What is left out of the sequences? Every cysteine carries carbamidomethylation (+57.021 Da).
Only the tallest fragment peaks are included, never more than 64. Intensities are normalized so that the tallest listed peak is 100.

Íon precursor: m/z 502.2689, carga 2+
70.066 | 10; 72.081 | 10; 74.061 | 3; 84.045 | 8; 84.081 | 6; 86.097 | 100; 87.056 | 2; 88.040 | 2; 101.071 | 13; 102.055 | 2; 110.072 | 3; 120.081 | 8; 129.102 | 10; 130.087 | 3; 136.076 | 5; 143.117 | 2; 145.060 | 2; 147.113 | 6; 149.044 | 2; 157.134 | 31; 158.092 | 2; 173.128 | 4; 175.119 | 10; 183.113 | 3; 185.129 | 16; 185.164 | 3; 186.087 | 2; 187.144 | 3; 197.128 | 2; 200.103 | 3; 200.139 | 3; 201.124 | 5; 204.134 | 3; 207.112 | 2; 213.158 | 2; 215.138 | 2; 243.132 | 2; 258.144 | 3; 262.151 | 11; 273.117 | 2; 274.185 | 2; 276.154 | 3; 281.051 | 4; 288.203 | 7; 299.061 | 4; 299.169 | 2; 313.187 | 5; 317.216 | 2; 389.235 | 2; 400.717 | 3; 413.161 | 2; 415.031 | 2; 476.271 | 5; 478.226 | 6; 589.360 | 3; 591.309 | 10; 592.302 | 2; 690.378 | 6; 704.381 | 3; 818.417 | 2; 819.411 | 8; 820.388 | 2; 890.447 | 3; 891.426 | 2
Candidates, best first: no confident match
Observed mass: 1002.523 Da

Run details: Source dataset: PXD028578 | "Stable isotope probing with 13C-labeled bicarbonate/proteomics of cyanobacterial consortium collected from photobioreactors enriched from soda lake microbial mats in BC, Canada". The protease used was trypsin. MS instrument: Q Exactive | fragmentation: HCD.